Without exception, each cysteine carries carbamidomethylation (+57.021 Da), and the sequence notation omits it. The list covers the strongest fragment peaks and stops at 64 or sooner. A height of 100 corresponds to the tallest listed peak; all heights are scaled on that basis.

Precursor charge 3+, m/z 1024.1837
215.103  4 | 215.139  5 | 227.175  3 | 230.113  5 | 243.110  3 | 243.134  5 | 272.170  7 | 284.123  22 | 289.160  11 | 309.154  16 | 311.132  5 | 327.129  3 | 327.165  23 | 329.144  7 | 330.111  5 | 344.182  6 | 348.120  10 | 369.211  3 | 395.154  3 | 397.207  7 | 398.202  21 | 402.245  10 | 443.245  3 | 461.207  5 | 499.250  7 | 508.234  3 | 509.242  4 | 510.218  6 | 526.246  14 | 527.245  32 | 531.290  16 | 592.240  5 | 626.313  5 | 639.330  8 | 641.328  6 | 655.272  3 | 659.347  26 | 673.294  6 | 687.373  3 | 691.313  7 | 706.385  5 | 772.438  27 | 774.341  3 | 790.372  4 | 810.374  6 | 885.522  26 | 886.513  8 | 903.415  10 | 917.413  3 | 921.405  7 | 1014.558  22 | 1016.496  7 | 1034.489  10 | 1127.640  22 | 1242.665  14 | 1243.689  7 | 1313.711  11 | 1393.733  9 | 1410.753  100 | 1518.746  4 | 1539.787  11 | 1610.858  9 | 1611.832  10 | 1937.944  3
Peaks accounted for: y2 at 289.160 | y3 at 402.245 | y4 at 531.290 | y5 at 659.347 | y6 at 772.438 | y7 at 885.522 | y8 at 1014.558 | y9 at 1127.640 | y10 at 1242.665 | y11 at 1313.711 | y12 at 1410.753 | y13 at 1539.787 | y14 at 1610.858 | b6 at 691.313 | b8 at 921.405 | b9 at 1034.489 | y5-H2O at 641.328 | y12-NH3 at 1393.733 | b6-H2O at 673.294 | b7-H2O at 774.341 | b9-H2O at 1016.496 | LT internal at 215.139 | LL internal at 227.175 | TQ internal at 230.113 | EL internal at 243.134 | PAD internal at 284.123 | PTQ-H2O internal at 309.154 | QAE-H2O internal at 311.132 | PTQ internal at 327.165 | QAE internal at 329.144 | MSE-H2O internal at 330.111 | LTE internal at 344.182 | MSE internal at 348.120 | PADL internal at 397.207 | PTQA internal at 398.202 | SEML internal at 461.207 | PTQAE internal at 527.245 | PADLEL internal at 639.330
Suggested sequence: VMSEMLTELVPTQAEPADLELLQELNR picked at isotope +1
Probability correct: 85%
Matched intensity: 80% | From protein: Target of Myb1 membrane trafficking protein (TOM1, O60784) | Taxon: Homo sapiens | Order not shown by the fragments: V1-L6, T7-E8, V10-Q13, N26-R27

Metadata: The sample originates from Homo sapiens. The sample: material: colon mucosa biopsy; clinical group: rheumatoid arthritis, gastrointestinal healthy; method: label-free LC-MS/MS, Q Exactive Plus, positive DDA. Cleavage enzyme: trypsin. Method used for fragmentation: HCD.